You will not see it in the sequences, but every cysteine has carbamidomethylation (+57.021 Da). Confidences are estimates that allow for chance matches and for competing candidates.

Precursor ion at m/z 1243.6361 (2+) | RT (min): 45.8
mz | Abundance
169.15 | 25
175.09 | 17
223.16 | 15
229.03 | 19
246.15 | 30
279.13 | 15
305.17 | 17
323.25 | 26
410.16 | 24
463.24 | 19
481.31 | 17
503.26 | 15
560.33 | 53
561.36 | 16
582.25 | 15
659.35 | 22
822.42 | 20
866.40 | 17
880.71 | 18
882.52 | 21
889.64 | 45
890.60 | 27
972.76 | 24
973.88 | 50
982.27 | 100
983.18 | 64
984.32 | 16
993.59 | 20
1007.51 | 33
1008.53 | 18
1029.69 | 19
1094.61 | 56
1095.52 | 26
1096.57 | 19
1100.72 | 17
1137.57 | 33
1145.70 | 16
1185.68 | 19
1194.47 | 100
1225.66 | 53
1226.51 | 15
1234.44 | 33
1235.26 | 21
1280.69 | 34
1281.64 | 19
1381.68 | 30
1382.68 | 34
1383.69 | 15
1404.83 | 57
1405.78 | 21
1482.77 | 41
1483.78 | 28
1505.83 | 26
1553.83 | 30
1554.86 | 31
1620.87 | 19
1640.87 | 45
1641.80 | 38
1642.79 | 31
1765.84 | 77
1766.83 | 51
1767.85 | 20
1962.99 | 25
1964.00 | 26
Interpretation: VPPGEATTLDTPGIGSGTGVSGTTSVK (prob. 90%)
Modified residues: none; Monoisotopic mass: 2485.2548 Da; Backbone bonds with an ion: 8 of 26; Protein: Uncharacterized protein (Tb05.30F7.370, Q57VF6); Position in protein: 361-387; Taxon: Trypanosoma brucei
Annotated peaks:
y2	246.15
y11	993.59
y13	1137.57
y16	1404.83
y17	1505.83
y18	1620.87
y25(2+)	1145.70
y26(2+)	1194.47
b9	866.40
y2-NH3	229.03
a2	169.15
a4	323.25
parent-H2O(2+)	1234.44
y16 M+1	1405.78

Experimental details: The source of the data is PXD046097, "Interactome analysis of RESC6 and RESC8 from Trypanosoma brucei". The sample was sourced from Trypanosoma brucei. Experimental condition: strain: procyclic form 29-13; material: mitochondrial extract; extract: streptavidin pulldown of biotinylated proteins; genotype: RESC6-TurboID, RESC14 RNAi. The sample was digested using trypsin. Fragmentation by HCD; spectra measured on Orbitrap Fusion Lumos. Fragment m/z values are accurate only to about 0.5.